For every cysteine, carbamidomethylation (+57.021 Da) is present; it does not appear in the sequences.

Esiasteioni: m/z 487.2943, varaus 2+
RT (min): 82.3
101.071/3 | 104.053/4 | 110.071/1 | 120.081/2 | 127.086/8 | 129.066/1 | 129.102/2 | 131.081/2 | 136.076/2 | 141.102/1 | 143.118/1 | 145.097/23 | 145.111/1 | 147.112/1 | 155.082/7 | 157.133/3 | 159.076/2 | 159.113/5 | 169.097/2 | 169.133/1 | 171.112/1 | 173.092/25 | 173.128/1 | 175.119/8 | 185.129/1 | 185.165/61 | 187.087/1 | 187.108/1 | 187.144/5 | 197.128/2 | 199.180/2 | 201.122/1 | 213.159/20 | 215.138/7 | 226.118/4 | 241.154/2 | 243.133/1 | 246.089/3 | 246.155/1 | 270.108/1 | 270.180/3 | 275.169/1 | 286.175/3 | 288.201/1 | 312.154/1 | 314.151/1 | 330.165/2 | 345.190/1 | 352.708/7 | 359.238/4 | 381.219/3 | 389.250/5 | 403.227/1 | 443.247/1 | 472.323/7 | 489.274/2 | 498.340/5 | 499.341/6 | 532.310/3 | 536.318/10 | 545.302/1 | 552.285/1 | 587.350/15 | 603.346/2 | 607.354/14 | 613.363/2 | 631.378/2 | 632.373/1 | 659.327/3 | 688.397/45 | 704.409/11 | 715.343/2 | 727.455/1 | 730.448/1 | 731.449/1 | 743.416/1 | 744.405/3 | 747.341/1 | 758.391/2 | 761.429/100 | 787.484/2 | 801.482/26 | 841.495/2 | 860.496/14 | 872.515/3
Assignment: IVGPAFTLR
Assignment confidence: 0.99
Modifications: none | Theoretical neutral mass: 972.5757 Da | Matched intensity: 55% | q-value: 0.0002 | Neutral mass: 972.574 Da
Peak annotations: y7 at 761.429, a2 at 185.165, b2 at 213.159, y8 at 860.496, y5 at 607.354, y6 at 704.409, y4 at 536.318, y1 at 175.119, int GP-CO at 127.086, int GP at 155.082, int TL at 215.138, y6++ at 352.708, y3 at 389.250, int TL-CO at 187.144, int GPA at 226.118, y7++ at 381.219, b3 at 270.180, y7-NH3 at 744.405, imm. F at 120.081, int PA at 169.097, int TL-H2O at 197.128, y7-H2O at 743.416, int PA-CO at 141.102, y2 at 288.201
Probable second peptide in the scan: TAITDIIAR (2+, m/z 487.29): b2 at 173.092, y2 at 246.155, b3 at 286.175, y3 at 359.238, y4 at 472.323, y5 at 587.350, y6 at 688.397, y7 at 801.482, y8 at 872.515

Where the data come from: The peptides come from proteins digested with trypsin. How were the spectra acquired? On Orbitrap Exploris 480, using HCD.